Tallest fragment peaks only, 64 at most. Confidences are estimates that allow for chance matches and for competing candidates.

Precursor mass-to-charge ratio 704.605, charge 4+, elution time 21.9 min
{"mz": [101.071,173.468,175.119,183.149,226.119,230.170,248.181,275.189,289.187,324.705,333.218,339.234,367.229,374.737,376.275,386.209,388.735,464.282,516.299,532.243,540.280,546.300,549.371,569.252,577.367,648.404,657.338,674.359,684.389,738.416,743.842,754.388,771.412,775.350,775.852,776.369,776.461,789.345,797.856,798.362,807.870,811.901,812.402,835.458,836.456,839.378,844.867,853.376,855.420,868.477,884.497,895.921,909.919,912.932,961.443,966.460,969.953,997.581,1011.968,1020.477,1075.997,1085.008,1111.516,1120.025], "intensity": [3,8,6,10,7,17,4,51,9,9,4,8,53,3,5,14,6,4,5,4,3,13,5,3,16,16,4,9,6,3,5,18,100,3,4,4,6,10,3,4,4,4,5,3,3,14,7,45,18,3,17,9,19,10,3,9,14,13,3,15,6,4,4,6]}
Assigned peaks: 101.07 is imm. Q | 175.12 is y1 | 226.12 is internal PQ | 230.17 is whole tag | 289.19 is b3++ | 324.71 is b4++ | 339.23 is a1 | 367.23 is b1 | 386.21 is y7++ | 388.74 is b5++ | 464.28 is b2 | 540.28 is internal PQSQV | 546.30 is y5 | 549.37 is a3 | 577.37 is b3 | 648.40 is b4 | 657.34 is y6-NH3 | 674.36 is y6 | 754.39 is y7-NH3 | 771.41 is y7 | 776.46 is b5 | 789.35 is b12++ | 811.90 is y14++ | 812.40 is y14++ iso1 | 844.87 is b13-NH3++ | 853.38 is b13++ | 855.42 is y15++ | 884.50 is y8 | 909.92 is b14++ | 912.93 is y16++ | 961.44 is y17-NH3++ | 966.46 is b15++ | 969.95 is y17++ | 997.58 is y9 | 1011.97 is y18-NH3++ | 1020.48 is y18++ | 1076.00 is y19-NH3++ | 1111.52 is y20-NH3++ | 1120.03 is y20++
Sequences that fit:
1. [+229.1629]-HPIAQTNDSDSC[+57.0215]QIIIPQSQVGR with a sodium ion in place of a proton (+21.982 Da); the site is not settled 90%
From protein: Rab GDP dissociation inhibitor (CTHT_0029670, G0S8F2) | Observed mass: 2814.391 Da

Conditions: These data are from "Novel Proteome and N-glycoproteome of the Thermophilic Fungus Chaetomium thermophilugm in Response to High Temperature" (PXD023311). Species: Thermochaetoides thermophila. Sample conditions: strain: CGMCC 3.17990; material: mycelium; medium: CCM medium; time: 3 days growth; temperature: 30, 50 and 55 °C mixed in one TMT set; fraction: 3. Digestion enzyme: trypsin. Fragment spectra were generated by HCD and measured on Q Exactive Plus.